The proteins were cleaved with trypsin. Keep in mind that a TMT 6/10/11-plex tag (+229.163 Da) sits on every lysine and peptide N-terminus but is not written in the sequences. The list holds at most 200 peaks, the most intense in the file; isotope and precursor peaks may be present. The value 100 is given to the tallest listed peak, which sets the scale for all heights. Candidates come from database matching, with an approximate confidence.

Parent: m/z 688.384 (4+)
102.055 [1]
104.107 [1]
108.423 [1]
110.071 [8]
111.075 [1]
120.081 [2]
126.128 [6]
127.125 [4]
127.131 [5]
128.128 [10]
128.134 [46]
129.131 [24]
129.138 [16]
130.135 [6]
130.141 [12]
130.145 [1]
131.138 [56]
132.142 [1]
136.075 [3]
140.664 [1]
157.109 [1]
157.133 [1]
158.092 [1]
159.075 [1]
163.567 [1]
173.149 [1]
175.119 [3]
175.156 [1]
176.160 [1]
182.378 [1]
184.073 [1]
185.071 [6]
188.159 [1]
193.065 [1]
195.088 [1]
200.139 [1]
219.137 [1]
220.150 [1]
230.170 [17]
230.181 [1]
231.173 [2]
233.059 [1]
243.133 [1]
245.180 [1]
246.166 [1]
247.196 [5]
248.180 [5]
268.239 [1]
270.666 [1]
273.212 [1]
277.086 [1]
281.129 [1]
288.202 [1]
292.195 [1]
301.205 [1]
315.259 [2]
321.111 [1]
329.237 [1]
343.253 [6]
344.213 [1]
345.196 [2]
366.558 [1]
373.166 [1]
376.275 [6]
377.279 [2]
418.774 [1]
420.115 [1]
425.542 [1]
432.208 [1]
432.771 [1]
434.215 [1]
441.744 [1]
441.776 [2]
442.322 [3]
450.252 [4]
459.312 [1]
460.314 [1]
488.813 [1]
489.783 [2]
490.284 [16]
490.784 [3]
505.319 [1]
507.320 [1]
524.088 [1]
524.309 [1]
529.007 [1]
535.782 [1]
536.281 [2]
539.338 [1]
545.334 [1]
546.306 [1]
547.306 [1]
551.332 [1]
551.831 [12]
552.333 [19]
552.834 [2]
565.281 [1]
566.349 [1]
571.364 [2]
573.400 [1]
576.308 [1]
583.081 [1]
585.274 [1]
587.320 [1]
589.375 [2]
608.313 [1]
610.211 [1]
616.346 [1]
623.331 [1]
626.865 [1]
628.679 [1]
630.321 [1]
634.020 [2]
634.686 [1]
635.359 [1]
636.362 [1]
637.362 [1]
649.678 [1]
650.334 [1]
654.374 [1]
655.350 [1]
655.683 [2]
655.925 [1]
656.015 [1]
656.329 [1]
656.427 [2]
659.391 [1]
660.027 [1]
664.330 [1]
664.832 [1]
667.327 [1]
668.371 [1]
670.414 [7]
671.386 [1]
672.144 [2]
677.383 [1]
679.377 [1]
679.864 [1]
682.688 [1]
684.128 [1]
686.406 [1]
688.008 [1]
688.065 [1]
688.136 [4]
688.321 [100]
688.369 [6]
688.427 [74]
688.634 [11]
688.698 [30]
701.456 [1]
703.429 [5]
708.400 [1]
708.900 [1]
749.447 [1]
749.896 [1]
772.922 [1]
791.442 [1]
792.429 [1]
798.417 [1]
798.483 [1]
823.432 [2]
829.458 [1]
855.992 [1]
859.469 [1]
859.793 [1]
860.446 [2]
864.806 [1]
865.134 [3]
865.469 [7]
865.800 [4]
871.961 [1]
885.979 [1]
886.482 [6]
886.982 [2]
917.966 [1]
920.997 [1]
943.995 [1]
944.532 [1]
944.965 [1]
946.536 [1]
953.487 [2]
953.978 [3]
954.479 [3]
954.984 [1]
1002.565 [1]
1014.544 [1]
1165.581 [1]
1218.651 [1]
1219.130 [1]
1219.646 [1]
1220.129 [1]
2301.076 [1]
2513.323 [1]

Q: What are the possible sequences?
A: NKYN(+0.98)NLEYFENKEK (90%); alternatively N(+0.98)KYNNLEYFENKEK (5%)
The fragments leave the site open.

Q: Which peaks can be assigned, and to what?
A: 376.275: y1, 505.319: y2, 488.813: y4²⁺, 626.865: y6²⁺, 708.400: y7²⁺, 772.922: y8²⁺, 829.458: y9²⁺, 886.482: y10²⁺, 943.995: y11²⁺, 344.213: b1, 432.771: b3²⁺, 490.284: b4²⁺, 547.306: b5²⁺, 668.371: b7²⁺, 749.896: b8²⁺, 823.432: b9²⁺, 944.965: b11²⁺, 792.429: b13³⁺, 684.128: precursor-NH3⁴⁺, 102.055: E immonium, 120.081: F immonium, 136.075: Y immonium, 230.170: tag ion, 126.128: reporter, 127.125: reporter, 127.131: reporter, 128.128: reporter, 128.134: reporter, 129.131: reporter, 129.138: reporter, 130.135: reporter, 130.141: reporter, 130.145: reporter, 131.138: reporter, 132.142: reporter+i, 231.173: tag ion+i, 377.279: y1+i, 490.784: b4²⁺+i, 708.900: y7²⁺+i, 886.982: y10²⁺+i

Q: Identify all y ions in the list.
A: y1, y2, y4, y6, y7, y8, y9, y10 and y11.